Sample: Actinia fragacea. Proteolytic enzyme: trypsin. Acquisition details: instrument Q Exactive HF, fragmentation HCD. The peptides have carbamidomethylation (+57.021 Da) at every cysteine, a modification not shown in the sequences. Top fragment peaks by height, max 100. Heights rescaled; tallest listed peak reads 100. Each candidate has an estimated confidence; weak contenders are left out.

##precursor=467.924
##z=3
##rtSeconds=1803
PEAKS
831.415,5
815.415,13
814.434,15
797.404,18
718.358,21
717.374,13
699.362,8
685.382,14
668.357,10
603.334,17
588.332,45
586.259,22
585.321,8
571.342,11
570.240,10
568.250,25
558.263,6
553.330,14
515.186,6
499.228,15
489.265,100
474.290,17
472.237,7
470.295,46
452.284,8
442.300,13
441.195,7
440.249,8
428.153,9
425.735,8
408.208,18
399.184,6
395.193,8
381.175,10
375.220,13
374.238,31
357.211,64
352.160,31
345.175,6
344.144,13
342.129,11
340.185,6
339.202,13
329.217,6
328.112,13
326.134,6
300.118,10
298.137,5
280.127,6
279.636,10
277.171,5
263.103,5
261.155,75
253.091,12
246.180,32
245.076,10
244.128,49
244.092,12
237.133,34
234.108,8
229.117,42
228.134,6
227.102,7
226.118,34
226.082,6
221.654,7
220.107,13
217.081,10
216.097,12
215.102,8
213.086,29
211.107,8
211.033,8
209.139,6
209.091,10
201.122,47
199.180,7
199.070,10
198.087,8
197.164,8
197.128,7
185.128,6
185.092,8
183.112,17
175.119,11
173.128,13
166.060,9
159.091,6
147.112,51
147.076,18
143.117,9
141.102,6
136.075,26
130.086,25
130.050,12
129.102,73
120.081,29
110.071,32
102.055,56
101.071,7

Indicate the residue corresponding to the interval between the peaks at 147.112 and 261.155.
The match is asparagine (N): gap 114.043, residue mass 114.043.

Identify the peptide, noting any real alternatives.
KDIITNEVDLNK
Reliability: very high

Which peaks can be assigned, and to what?
489.265 = y4; 261.155 = y2; 129.102 = y1-H2O; 357.211 = b3; 102.055 = immonium E; 147.112 = y1; 244.128 = b2; 470.295 = b4; 588.332 = y5; 226.118 = b2-H2O; 374.238 = y3; 130.086 = y1-NH3; 797.404 = b7-NH3; 814.434 = b7; 553.330 = b5-H2O; 685.382 = b6; 442.300 = a4; 717.374 = y6; 344.144 = EVD internal; 339.202 = b3-H2O; 571.342 = b5; 668.357 = b6-NH3; 699.362 = y6-H2O; 452.284 = b4-H2O; 472.237 = y4-NH3; 227.102 = b2-NH3; 326.134 = EVD-H2O internal; 329.217 = a3; 340.185 = b3-NH3; 831.415 = y7; 277.171 = b5-H2O++